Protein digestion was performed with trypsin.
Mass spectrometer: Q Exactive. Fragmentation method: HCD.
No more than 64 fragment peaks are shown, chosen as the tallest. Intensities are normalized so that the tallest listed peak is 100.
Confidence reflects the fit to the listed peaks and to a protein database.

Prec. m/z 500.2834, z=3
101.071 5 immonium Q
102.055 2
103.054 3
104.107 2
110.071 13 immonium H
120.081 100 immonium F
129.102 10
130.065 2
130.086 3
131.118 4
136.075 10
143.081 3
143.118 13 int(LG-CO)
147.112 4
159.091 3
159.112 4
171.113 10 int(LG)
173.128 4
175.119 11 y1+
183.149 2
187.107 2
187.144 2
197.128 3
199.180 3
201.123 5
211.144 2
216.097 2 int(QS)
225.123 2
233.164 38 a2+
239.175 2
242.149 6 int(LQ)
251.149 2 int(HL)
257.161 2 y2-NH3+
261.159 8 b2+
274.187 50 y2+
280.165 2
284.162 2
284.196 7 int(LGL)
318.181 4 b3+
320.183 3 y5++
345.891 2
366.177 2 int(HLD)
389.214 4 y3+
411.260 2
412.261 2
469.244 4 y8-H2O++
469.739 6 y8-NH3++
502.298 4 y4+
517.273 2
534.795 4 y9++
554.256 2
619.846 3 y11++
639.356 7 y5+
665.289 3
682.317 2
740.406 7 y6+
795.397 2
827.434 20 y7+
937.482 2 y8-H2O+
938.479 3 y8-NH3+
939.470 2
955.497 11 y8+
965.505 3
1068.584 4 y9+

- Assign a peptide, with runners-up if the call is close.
  FLGLLQSTHLDVR
Probability: 0.99

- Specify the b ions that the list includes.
  b2 and b3.

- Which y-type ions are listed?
  y1, y2, y3, y4, y5, y6, y7, y8, y9 and y11.

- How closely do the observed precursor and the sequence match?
  m/z (calc) = 500.2841; error = -1.3 ppm.

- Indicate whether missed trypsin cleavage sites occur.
  Missed sites: 0.